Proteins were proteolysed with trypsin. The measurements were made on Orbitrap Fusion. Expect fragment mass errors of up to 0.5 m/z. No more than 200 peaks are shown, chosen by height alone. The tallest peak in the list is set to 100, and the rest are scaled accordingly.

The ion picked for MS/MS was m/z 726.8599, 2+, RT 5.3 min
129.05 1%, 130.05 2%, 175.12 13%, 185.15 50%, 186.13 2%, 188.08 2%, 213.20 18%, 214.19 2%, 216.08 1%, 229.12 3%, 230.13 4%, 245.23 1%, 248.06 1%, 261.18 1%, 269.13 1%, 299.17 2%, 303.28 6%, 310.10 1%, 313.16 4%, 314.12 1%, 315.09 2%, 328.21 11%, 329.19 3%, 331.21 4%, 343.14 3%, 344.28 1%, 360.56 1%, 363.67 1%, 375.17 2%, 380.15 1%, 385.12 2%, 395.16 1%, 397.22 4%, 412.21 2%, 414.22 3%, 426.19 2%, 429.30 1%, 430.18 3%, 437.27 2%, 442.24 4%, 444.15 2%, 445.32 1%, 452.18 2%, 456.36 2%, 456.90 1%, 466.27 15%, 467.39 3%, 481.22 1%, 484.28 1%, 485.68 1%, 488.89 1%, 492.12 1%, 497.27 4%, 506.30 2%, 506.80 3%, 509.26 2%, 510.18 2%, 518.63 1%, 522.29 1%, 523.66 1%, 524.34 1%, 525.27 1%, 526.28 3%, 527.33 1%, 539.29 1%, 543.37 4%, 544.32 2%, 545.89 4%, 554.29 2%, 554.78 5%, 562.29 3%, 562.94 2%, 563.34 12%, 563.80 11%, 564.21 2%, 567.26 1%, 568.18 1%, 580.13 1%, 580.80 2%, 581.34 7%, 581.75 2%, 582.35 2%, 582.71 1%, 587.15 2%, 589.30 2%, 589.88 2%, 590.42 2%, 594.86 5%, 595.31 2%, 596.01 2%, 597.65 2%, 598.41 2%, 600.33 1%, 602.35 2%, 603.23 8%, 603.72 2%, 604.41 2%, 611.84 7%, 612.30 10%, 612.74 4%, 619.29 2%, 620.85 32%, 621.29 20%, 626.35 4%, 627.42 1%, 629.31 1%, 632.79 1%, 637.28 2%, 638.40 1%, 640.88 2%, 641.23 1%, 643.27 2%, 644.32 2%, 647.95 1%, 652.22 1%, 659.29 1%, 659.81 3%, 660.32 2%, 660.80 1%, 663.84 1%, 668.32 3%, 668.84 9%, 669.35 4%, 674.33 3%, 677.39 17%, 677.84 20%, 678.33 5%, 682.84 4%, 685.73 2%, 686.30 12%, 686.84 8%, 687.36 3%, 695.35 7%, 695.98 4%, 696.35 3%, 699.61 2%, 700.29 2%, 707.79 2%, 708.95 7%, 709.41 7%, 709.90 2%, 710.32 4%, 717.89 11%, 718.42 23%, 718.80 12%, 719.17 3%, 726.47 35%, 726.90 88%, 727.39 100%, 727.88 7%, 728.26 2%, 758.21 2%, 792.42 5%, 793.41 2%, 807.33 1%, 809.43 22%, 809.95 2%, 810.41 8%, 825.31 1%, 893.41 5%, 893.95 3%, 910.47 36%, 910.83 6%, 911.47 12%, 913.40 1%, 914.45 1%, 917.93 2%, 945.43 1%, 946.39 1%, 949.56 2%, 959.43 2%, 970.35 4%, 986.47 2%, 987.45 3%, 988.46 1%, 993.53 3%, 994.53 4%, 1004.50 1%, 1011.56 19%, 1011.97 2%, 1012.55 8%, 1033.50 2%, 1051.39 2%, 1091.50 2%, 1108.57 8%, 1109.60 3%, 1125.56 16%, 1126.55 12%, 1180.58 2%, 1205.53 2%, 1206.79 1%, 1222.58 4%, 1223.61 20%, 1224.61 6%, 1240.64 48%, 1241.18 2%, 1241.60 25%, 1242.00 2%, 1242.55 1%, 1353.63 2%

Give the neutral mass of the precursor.
Result 1451.705 Da; calc: (m/z − 1.00728) × 2.

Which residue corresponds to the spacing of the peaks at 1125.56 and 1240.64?
The difference is 115.08, which corresponds to aspartate (D), residue mass 115.03.

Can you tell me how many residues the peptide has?
The peptide is 12 residues long.

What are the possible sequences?
VLDNTTNNDYKR
Probability correct: 0.99

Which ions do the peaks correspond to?
175.12: y1+, 185.15: a2+, 213.20: b2+, 303.28: y2+, 328.21: b3+, 414.22: a4+, 442.24: b4+, 466.27: y3+, 467.39: y3+ isotope, 497.27: y8-H2O++, 525.27: b5-H2O+, 526.28: b5-NH3+, 527.33: b5-NH3+ isotope, 543.37: b5+, 563.34: y4-H2O+ or y9++, 581.34: y4+, 611.84: y10-H2O++, 620.85: y10++, 626.35: b6-H2O+, 627.42: b6-H2O+ isotope, 644.32: b6+, 677.39: y5-H2O+ or y11++, 695.35: y5+, 717.89: parent-H2O++, 792.42: y6-NH3+, 793.41: y6-NH3+ isotope, 809.43: y6+, 893.41: y7-NH3+, 910.47: y7+, 987.45: b9+, 988.46: b9+ isotope, 993.53: y8-H2O+, 994.53: y8-NH3+, 1011.56: y8+, 1108.57: y9-NH3+, 1109.60: y9-NH3+ isotope, 1125.56: y9+, 1126.55: y9+ isotope, 1222.58: y10-H2O+, 1240.64: y10+, 1353.63: y11+

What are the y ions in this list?
y1, y2, y3, y4, y5, y6, y7, y8, y9, y10 and y11.

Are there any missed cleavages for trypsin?
1, located after K11.